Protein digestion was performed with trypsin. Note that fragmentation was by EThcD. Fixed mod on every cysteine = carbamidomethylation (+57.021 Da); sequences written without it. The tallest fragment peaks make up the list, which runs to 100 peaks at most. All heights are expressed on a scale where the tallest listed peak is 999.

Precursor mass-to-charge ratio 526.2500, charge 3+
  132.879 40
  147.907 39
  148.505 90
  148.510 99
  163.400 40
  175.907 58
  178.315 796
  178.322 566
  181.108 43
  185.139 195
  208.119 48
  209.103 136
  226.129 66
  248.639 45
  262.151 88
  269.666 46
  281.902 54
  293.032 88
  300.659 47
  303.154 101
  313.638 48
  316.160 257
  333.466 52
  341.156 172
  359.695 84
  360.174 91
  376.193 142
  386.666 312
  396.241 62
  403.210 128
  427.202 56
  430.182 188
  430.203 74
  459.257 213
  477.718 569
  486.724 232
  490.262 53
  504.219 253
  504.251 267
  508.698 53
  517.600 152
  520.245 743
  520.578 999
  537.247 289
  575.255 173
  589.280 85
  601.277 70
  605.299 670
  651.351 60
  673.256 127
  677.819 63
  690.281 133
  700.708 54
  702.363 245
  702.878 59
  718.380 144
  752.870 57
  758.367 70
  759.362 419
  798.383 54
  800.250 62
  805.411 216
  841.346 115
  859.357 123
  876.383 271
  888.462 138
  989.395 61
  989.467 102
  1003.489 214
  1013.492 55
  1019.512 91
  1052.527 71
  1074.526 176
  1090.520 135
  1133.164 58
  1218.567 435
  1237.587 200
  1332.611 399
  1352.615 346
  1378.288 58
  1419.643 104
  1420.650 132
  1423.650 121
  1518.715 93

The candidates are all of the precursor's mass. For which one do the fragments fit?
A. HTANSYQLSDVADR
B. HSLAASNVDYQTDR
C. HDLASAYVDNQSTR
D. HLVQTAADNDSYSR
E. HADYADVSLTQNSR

Chosen: E (HADYADVSLTQNSR). Ion types: b, y, c and z; matched: 3 for A, 2 for B, 7 for C, 4 for D and 38 for E.

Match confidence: high
Identified fragments: 262.151 y_2; 376.193 y_3; 504.251 y_4; 605.299 y_5; 303.154 y_5 2+; 718.380 y_6; 359.695 y_6 2+; 805.411 y_7; 403.210 y_7 2+; 1019.512 y_9; 360.174 z_3; 589.280 z_5; 702.363 z_6; 888.462 z_8; 1003.489 z_9; 1074.526 z_10; 1237.587 z_11; 1352.615 z_12; 1423.650 z_13; 209.103 b_2; 673.256 b_6; 386.666 b_7 2+; 859.357 b_8; 430.182 b_8 2+; 486.724 b_9 2+; 537.247 b_10 2+; 601.277 b_11 2+; 226.129 c_2; 341.156 c_3; 504.219 c_4; 575.255 c_5; 690.281 c_6; 876.383 c_8; 989.467 c_9; 1090.520 c_10; 1218.567 c_11; 1332.611 c_12; 1419.643 c_13; 841.346 b_8-H2O; 477.718 b_9-H2O 2+; 181.108 a_2; 520.245 prec-H2O 3+; 520.578 prec-NH3 3+; 1420.650 c_13 isotope